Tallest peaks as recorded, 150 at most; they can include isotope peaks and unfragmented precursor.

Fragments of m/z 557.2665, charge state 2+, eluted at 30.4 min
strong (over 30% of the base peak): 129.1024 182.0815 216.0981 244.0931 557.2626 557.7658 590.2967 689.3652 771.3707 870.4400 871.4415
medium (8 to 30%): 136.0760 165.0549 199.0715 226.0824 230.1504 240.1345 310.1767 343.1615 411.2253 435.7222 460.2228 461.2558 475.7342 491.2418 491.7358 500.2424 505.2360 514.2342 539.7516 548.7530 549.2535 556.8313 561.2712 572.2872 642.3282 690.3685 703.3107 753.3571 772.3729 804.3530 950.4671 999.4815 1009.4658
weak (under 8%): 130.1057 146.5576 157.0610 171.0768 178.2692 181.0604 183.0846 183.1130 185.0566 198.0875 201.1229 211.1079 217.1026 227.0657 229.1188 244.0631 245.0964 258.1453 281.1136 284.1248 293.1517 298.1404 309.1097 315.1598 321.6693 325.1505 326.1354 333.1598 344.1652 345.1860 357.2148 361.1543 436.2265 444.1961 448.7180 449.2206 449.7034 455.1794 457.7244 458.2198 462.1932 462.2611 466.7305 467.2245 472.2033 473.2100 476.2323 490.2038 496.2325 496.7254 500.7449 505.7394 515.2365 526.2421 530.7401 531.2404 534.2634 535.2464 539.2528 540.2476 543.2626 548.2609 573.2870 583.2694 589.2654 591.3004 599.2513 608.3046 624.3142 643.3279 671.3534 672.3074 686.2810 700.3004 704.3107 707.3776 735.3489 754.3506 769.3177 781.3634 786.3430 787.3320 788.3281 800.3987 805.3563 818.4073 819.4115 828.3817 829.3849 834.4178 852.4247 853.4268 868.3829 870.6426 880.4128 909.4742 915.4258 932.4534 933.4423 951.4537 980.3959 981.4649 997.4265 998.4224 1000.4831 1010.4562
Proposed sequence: NEVEKCTKY [high]
Modified residues: none; Elemental formula: C47H76N12O17S; Calculated monoisotopic mass: 1112.5172 Da; Mass error: +1.1 ppm; Share of listed intensity explained: 68%; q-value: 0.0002; From protein: Vigilin (HDLBP, Q00341); Species: Homo sapiens; Neutral mass: 1112.518 Da
Annotated peaks:
mz,ion
244.0931,b2
870.4400,y7
216.0981,a2
557.2626,prec(2+)
771.3707,y6
557.7658,prec(2+)+i
182.0815,y1
871.4415,y7+i
343.1615,b3
642.3282,y5
136.0760,Imm-Y
226.0824,b2-H2O
548.7530,prec-NH3(2+)
514.2342,y4
310.1767,y2
772.3729,y6+i
491.2418,y8-H2O(2+)
461.2558,internal KCTK
435.7222,y7(2+)
753.3571,y6-H2O
500.2424,y8(2+)
804.3530,b7
549.2535,prec-NH3(2+)+i
230.1504,internal TK
240.1345,internal EK-H2O
999.4815,y8
411.2253,y3
460.2228,internal VEKC
703.3107,b6
491.7358,y8-NH3(2+)
201.1229,internal EV-CO
932.4534,b8
333.1598,internal KCT
229.1188,internal EV
754.3506,y6-NH3
643.3279,y5+i
852.4247,y7-H2O
472.2033,b4
436.2265,y7(2+)+i
326.1354,b3-NH3
227.0657,b2-NH3
217.1026,a2+i
787.3320,b7-NH3
500.7449,y8(2+)+i
361.1543,internal EKC
245.0964,b2+i
344.1652,b3+i
258.1453,internal EK
466.7305,b8(2+)
211.1079,internal EV-H2O
805.3563,b7+i
786.3430,b7-H2O
325.1505,b3-H2O
981.4649,y8-H2O
458.2198,b8-NH3(2+)
548.2609,prec-H2O(2+)
853.4268,y7-H2O+i
1000.4831,y8+i
686.2810,b6-NH3
357.2148,internal VEK
583.2694,b5-NH3
515.2365,y4+i
457.7244,b8-H2O(2+)
321.6693,y5(2+)
704.3107,b6+i
455.1794,b4-NH3
915.4258,b8-NH3
183.0846,y1+i
293.1517,y2-NH3
462.2611,internal KCTK+i
624.3142,y5-H2O
473.2100,b4+i
788.3281,b7-NH3+i

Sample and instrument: The sample under study is from Homo sapiens. Sample details: clinical group: acute myeloid leukemia; extract: HLA-bound peptides (immunoprecipitation). Undigested sample; no protease applied. Fragmentation mode: HCD.